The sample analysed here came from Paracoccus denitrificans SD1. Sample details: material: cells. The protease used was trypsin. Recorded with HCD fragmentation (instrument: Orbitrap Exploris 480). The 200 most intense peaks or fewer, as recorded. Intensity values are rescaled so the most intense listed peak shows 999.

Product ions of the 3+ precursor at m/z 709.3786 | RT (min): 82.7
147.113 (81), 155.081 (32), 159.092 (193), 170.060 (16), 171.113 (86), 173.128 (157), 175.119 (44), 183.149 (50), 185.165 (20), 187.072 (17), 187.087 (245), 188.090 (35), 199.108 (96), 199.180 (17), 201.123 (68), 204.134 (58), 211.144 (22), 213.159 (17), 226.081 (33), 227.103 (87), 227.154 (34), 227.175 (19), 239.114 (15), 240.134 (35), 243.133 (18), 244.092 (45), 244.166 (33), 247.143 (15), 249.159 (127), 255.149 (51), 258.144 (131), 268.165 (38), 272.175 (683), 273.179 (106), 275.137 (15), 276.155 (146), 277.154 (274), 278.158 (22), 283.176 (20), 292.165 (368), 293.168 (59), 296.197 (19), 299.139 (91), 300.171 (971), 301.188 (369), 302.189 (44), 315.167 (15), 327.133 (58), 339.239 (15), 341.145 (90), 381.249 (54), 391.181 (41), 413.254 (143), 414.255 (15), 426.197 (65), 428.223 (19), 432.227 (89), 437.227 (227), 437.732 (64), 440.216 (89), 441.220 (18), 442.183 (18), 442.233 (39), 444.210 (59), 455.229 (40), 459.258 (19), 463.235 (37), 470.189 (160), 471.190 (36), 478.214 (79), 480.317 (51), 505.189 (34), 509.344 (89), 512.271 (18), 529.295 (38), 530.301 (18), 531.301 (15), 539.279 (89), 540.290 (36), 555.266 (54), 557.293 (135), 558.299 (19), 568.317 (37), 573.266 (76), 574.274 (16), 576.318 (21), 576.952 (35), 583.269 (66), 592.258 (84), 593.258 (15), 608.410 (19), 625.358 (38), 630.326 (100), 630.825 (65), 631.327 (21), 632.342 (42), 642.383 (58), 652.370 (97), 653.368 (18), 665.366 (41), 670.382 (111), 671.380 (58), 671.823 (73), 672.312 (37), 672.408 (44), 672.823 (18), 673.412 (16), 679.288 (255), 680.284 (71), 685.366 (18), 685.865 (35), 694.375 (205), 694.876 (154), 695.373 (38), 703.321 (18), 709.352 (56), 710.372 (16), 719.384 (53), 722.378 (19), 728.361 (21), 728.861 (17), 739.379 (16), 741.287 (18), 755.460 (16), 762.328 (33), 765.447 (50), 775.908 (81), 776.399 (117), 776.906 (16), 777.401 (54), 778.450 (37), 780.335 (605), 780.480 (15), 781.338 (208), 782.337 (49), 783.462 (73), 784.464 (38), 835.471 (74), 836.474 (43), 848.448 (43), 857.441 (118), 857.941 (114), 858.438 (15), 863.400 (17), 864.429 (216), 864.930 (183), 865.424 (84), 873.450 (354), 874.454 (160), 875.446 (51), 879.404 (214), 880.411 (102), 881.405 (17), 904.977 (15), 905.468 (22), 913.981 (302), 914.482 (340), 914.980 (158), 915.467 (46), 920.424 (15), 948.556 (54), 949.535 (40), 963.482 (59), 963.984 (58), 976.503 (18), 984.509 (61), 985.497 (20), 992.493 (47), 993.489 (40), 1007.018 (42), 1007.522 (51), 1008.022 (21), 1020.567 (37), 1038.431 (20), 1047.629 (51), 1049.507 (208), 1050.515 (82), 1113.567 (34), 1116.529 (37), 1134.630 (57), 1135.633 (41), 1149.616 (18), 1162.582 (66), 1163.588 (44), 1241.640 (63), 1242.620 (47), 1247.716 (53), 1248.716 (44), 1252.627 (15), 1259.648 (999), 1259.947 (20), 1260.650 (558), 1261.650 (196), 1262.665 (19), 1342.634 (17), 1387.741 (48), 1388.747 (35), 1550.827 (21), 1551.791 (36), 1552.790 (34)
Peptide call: LWLYYKPLGLVTSNSDEK
ID confidence: confident
Close rivals: none
Mods: none
Intensity explained: 63%
Backbone bonds with an ion: 16 of 17
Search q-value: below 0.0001
Source protein: Pseudouridine synthase (Pden_4142, A1B9L2)
Residues: 76-93
Organism: Paracoccus denitrificans
Ions assigned:
y1: 147.11
immonium W: 159.09
int(LG): 171.11
int(VT-CO): 173.13
int(PL-CO): 183.15
int(LV-CO): 185.17
y3-H2O^2: 187.09
int(VT): 201.12
int(PL): 211.14
int(LV): 213.16
int(LY-CO): 249.16
y2-H2O: 258.14
int(PLG): 268.17
a2: 272.18
a2 isotope: 273.18
y2: 276.16
int(LY): 277.15
int(LY) isotope: 278.16
int(YK): 292.17
int(YK) isotope: 293.17
int(YY-CO): 299.14
b2: 300.17
int(YY): 327.13
int(KPL): 339.24
int(PLGL): 381.25
y3: 391.18
b3: 413.25
b3 isotope: 414.26
int(LYY): 440.22
int(LYY) isotope: 441.22
int(YYK): 455.23
int(WLY): 463.24
y4: 478.21
int(PLGLV): 480.32
b4: 576.32
y5: 592.26
y5 isotope: 593.26
y12^2: 630.33
y12^2 isotope: 630.83
y12^2 2nd isotope: 631.33
y6: 679.29
y13-H2O^2: 685.37
y13-NH3^2: 685.87
y13^2: 694.38
y13^2 isotope: 694.88
y13^2 2nd isotope: 695.37
b5: 739.38
y7-H2O: 762.33
y14^2: 775.91
y7: 780.34
y7 isotope: 781.34
y7 2nd isotope: 782.34
y15^2: 857.44
y15^2 isotope: 857.94
y15^2 2nd isotope: 858.44
y8: 879.40
y8 isotope: 880.41
y16-H2O^2: 904.98
y16-NH3^2: 905.47
y16^2: 913.98
y16^2 isotope: 914.48
y16^2 2nd isotope: 914.98
y9: 992.49
y9 isotope: 993.49
y17^2: 1007.02
y17^2 isotope: 1007.52
y17^2 2nd isotope: 1008.02
y10: 1049.51
y10 isotope: 1050.52
b9: 1134.63
b9 isotope: 1135.63
y12-H2O: 1241.64
y12-NH3: 1242.62
b10: 1247.72
b10 isotope: 1248.72
y12: 1259.65
y12 isotope: 1260.65
y12 2nd isotope: 1261.65
y13: 1387.74
y13 isotope: 1388.75
Further peaks fit a co-eluting peptide: SGLGELILPENEPGSSIMPGK, 3+, precursor 709.03. Ions: y2 204.13, y3 301.19, b4 315.17, y4 432.23, b5 444.21, b6 557.29, y6 632.34, y8 776.40, b8 783.46, y9 873.45, y11 1116.53, y13 1342.63